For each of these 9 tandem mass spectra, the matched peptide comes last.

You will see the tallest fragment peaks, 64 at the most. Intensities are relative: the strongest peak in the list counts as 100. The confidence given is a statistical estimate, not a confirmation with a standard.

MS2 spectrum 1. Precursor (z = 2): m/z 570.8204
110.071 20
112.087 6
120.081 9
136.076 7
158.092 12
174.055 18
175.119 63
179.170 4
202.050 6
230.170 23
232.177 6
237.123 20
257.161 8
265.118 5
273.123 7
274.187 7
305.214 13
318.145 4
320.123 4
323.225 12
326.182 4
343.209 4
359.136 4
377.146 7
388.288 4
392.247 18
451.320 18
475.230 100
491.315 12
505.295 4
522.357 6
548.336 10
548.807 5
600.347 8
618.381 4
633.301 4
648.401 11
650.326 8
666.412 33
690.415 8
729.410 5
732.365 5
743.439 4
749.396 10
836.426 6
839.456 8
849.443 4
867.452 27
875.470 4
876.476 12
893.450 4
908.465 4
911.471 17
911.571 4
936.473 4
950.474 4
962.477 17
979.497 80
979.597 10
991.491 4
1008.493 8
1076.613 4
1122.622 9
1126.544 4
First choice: [TMTpro]-SVGTW[Dioxidation]VR
Confidence: high
Alternative assignments: none
Modifications: a TMTpro tag on the N-terminus and dioxidation on W5 | Formula: C44[13C]7H82N12[15N]2O15 | Error: +0.2 ppm | Backbone bonds with an ion: 5 of 6 | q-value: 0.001 | Protein: KN motif and ankyrin repeat domain-containing protein 2 (Kank2, Q8BX02) | Protein positions: 268-274
Peak annotations: Imm-R-NH3 = 112.087; y1-NH3 = 158.092; y1 = 175.119; y2-NH3 = 257.161; y2 = 274.187; tag ion = 305.214; int GTW[Dioxidation]-H2O = 359.136; int GTW[Dioxidation] = 377.146; b1 = 392.247; y3-NH3 = 475.230; b2 = 491.315; b3 = 548.336; y5-NH3 = 633.301; y5 = 650.326; y6-NH3 = 732.365; y6 = 749.396; a5 = 839.456; b5-H2O = 849.443; b5 = 867.452

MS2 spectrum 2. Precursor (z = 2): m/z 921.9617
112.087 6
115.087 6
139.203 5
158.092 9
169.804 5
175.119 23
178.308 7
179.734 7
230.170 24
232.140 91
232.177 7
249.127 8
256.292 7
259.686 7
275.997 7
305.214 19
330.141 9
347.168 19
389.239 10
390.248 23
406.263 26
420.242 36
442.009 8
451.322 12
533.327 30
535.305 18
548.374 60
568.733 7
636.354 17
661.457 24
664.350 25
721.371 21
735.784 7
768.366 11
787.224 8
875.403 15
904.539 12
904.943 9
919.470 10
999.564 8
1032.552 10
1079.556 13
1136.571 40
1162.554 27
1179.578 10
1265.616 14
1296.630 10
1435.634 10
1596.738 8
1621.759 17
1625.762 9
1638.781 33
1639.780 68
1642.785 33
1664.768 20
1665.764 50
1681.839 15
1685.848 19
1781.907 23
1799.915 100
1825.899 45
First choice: [TMTpro]-TEEGPTLSYGRDGR selected as M+1
Confidence: high
Alternative assignments: none
Modifications: a TMTpro tag on the N-terminus | Formula: C71[13C]7H125N21[15N]2O28 | Backbone bonds with an ion: 9 of 13 | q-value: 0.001
Peak annotations: Imm-R-NH3 = 112.087; y1-NH3 = 158.092; y1 = 175.119; y2 = 232.140; tag ion = 305.214; y3-NH3 = 330.141; y3 = 347.168; b1 = 406.263; b2 = 535.305; a3 = 636.354; b3 = 664.350; b4 = 721.371; b6 = 919.470; b7 = 1032.552

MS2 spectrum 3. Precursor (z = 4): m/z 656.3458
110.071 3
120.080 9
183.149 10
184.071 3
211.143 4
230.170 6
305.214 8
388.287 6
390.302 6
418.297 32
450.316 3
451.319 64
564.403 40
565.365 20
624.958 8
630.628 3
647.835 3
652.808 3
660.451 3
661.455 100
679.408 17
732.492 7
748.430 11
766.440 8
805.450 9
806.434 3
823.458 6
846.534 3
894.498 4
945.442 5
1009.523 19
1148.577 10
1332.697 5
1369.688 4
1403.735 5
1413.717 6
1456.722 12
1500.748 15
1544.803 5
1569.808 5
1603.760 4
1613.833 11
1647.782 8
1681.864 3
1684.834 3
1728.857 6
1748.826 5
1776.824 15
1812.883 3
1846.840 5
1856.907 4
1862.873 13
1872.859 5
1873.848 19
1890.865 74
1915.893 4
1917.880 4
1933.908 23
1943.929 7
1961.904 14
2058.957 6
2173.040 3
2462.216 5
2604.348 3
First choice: [TMTpro]-IFNSGADLSGITEENAPLK[TMTpro] with a calcium ion in place of two protons (+37.947 Da) (unlocalised)
Confidence: high
Alternative assignments: none
Protein: Alpha-1-antitrypsin 1-5 (Serpina1e, Q00898) | Protein positions: 329-347
Peak annotations: Imm-F = 120.080; int PL-CO = 183.149; int PL = 211.143; tag ion = 305.214; a1 = 390.302; b1 = 418.297; y1 = 451.319; y2 = 564.403; b2 = 565.365; y3 = 661.455; b3 = 679.408; y4 = 732.492; b4-H2O = 748.430; b4 = 766.440; b5-H2O = 805.450; b5-NH3 = 806.434; b5 = 823.458; y5 = 846.534; b6 = 894.498; b7 = 1009.523; y10 = 1413.717; y11 = 1500.748; y12 = 1613.833; b13 = 1647.782; y13 = 1728.857; a14 = 1748.826; b14 = 1776.824; y15 = 1856.907; a15 = 1862.873; b15-H2O = 1872.859; b15-NH3 = 1873.848; b15 = 1890.865; a16 = 1933.908; b16 = 1961.904; b17 = 2058.957

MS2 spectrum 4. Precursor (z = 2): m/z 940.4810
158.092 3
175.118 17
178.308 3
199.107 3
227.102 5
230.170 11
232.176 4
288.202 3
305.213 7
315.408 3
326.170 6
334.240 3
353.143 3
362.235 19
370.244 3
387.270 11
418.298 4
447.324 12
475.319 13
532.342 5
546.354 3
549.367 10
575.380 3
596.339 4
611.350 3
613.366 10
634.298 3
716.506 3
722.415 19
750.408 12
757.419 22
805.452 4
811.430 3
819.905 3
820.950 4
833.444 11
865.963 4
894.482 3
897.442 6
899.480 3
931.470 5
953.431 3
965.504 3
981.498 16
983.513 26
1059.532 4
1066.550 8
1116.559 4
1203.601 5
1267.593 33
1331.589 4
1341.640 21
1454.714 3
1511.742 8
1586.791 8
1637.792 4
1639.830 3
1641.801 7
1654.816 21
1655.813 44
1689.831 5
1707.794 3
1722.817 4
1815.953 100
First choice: [TMTpro]-GIGW[Dioxidation]M[Oxidation]PEGSPEVLR
Confidence: high
Alternative assignments: none
Modifications: a TMTpro tag on the N-terminus, dioxidation on W4 and oxidation on M5 | Formula: C76[13C]7H131N19[15N]2O26S | Error: +0.2 ppm | Backbone bonds with an ion: 10 of 13 | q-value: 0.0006 | Protein: Nebulin (Neb, A0A571BF58) | Protein positions: 4603-4616
Peak annotations: y1-NH3 = 158.092; y1 = 175.118; y2 = 288.202; tag ion = 305.213; int PEV = 326.170; a1 = 334.240; b1 = 362.235; y3-NH3 = 370.244; y3 = 387.270; a2 = 447.324; b2 = 475.319; b3 = 532.342; y5-NH3 = 596.339; y5 = 613.366; a4 = 722.415; b4 = 750.408; y7 = 757.419; b5-CH4SO = 833.444; b5 = 897.442; prec-H2O^2 = 931.470; y9-H2O = 965.504; y9 = 983.513; y10-CH4SO = 1066.550; b8-CH4SO = 1116.559; b9-CH4SO = 1203.601; b9 = 1267.593; y11-NH3 = 1331.589; y12-CH4SO = 1341.640

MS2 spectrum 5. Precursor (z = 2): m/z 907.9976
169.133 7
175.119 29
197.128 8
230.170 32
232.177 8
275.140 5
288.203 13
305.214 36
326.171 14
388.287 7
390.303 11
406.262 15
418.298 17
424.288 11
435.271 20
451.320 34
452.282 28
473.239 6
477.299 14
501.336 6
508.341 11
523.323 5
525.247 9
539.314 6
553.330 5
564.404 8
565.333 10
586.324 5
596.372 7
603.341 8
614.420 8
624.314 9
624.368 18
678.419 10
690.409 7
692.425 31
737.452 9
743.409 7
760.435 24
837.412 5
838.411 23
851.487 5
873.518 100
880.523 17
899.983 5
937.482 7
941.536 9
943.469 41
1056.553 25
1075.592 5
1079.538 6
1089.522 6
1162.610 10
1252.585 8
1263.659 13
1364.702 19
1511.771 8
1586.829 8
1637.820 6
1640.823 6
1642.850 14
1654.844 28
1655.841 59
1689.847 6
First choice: [+304.2071]-TAFINSC[+45.9877]YIK[+304.2071] selected as M+1
Confidence: high
Alternative assignments: none
Protein: Large ribosomal subunit protein mL44 (Mrpl44, Q9CY73) | Protein positions: 90-99
Peak annotations: tag ion = 305.214; b1 = 406.262; y1 = 451.320; b2 = 477.299; y2 = 564.404; a3 = 596.372; b3 = 624.368; b4 = 737.452; b5 = 851.487

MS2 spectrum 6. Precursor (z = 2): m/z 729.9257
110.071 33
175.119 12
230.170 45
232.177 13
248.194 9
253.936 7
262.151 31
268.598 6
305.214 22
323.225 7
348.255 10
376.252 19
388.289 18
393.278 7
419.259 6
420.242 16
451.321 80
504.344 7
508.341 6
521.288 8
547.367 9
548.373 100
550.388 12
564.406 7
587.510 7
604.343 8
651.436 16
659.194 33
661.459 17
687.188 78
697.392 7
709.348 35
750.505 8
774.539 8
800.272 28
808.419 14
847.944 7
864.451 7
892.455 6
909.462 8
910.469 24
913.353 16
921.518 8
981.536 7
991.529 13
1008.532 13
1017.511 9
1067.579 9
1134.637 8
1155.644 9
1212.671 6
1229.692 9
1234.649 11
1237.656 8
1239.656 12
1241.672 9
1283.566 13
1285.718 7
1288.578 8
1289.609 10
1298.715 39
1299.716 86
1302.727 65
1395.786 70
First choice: [TMTpro]-AW[Dioxidation]DVTVK[TMTpro]
Confidence: high
Alternative assignments: none
Modifications: a TMTpro tag on the N-terminus, dioxidation on W2 and a TMTpro tag on K7 | Formula: C54[13C]14H109N11[15N]4O19 | Error: -0.5 ppm | Backbone bonds with an ion: 5 of 6 | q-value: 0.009 | Protein: Glycogen phosphorylase, muscle form (Pygm, Q9WUB3) | Protein positions: 365-371
Peak annotations: tag ion = 305.214; a1 = 348.255; b1 = 376.252; y1 = 451.321; y2 = 550.388; y3 = 651.436; b3 = 709.348; y4 = 750.505; b4 = 808.419; b5 = 909.462; b6 = 1008.532

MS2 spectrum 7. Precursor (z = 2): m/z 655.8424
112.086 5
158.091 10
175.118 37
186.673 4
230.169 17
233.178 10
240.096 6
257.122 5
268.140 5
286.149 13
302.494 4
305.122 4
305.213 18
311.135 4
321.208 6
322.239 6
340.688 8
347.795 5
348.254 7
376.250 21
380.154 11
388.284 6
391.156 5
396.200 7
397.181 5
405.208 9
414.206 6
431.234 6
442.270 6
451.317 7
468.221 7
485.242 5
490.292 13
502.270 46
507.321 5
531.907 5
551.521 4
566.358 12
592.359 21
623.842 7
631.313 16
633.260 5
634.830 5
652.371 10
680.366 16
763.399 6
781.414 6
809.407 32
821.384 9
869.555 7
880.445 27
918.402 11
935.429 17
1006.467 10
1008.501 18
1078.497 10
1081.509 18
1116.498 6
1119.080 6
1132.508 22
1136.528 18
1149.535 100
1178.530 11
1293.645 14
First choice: [TMTpro]-ANW[Trp->Kynurenin]EAQQR
Confidence: high
Alternative assignments: none
Modifications: a TMTpro tag on the N-terminus and oxidation to kynurenine on W3 | Formula: C49[13C]7H88N16[15N]2O18 | Error: +0.2 ppm | Backbone bonds with an ion: 7 of 7 | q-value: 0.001 | Protein: Septin-7 (Septin7, O55131) | Protein positions: 408-415
Peak annotations: Imm-R-NH3 = 112.086; y1-NH3 = 158.091; y1 = 175.118; int QQ = 257.122; y2-NH3 = 286.149; int NW[Trp->Kynurenin] = 305.122; tag ion = 305.213; a1 = 348.254; b1 = 376.250; int W[Trp->Kynurenin]EA = 391.156; y3-NH3 = 414.206; y3 = 431.234; y7^2 = 468.221; y4-NH3 = 485.242; b2 = 490.292; y4 = 502.270; y5 = 631.313; a3 = 652.371; b3 = 680.366; a4 = 781.414; b4 = 809.407; y6 = 821.384; b5 = 880.445; y7-NH3 = 918.402; y7 = 935.429; b6 = 1008.501

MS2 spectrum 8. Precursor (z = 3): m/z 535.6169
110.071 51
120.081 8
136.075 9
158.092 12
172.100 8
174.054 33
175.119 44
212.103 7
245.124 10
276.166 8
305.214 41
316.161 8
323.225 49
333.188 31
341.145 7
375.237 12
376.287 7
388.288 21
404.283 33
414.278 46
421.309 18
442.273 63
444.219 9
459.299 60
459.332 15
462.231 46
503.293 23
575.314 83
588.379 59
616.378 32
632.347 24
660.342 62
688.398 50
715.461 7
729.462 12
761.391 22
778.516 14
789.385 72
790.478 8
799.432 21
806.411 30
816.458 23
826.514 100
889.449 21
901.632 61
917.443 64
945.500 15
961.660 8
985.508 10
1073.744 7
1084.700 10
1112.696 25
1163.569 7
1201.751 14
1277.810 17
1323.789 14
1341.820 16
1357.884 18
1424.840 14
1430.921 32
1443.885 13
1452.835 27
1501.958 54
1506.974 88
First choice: [TMTpro]-HW[Dioxidation]EQLLEASR
Confidence: high
Alternative assignments: none
Modifications: a TMTpro tag on the N-terminus and dioxidation on W2 | Formula: C64[13C]7H110N18[15N]2O22 | Error: +0.6 ppm | Backbone bonds with an ion: 8 of 9 | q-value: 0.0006 | Protein: Spectrin alpha chain, erythrocytic 1 (Spta1, P08032) | Protein positions: 2012-2021
Peak annotations: Imm-H = 110.071; y1-NH3 = 158.092; y1 = 175.119; y2-NH3 = 245.124; tag ion = 305.214; y3-NH3 = 316.161; y3 = 333.188; a1 = 414.278; b1 = 442.273; y4-H2O = 444.219; y4 = 462.231; y5 = 575.314; a2 = 632.347; b2 = 660.342; y6 = 688.398; a3 = 761.391; b3 = 789.385; y7-NH3 = 799.432; y7 = 816.458; a4 = 889.449; b4 = 917.443; y8 = 945.500; y9 = 1163.569

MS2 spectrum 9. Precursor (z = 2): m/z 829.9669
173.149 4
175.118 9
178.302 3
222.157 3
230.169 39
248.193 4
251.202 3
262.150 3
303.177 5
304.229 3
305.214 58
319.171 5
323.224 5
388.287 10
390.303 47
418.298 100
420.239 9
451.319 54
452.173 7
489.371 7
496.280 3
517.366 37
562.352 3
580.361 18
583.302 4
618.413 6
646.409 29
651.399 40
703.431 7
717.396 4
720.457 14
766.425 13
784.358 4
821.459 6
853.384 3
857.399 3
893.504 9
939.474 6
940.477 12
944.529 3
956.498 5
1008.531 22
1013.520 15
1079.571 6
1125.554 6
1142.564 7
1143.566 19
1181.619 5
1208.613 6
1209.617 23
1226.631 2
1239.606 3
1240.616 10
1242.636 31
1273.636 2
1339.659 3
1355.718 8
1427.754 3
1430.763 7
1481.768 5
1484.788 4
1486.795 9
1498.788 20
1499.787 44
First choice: [TMTpro]-IVEGW[Trp->Kynurenin]DAEK[TMTpro]
Confidence: high
Alternative assignments: none
Modifications: a TMTpro tag on the N-terminus, oxidation to kynurenine on W5 and a TMTpro tag on K9 | Formula: C62[13C]14H121N13[15N]4O23 | Error: +1.2 ppm | Backbone bonds with an ion: 8 of 8 | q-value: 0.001 | Protein: Prothrombin (F2, P19221) | Protein positions: 361-369
Peak annotations: tag ion = 305.214; a1 = 390.303; b1 = 418.298; y1 = 451.319; a2 = 489.371; b2 = 517.366; y2-H2O = 562.352; y2 = 580.361; a3 = 618.413; b3 = 646.409; y3 = 651.399; b4 = 703.431; y4 = 766.425; prec-NH3^2 = 821.459; b5 = 893.504; y5-NH3 = 939.474; y5 = 956.498; b6 = 1008.531; y6 = 1013.520; b7 = 1079.571; y7 = 1142.564; b8 = 1208.613

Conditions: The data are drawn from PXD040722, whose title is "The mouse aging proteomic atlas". The sample comes from Mus musculus. Protease used: trypsin. Instrument | Orbitrap Fusion Lumos.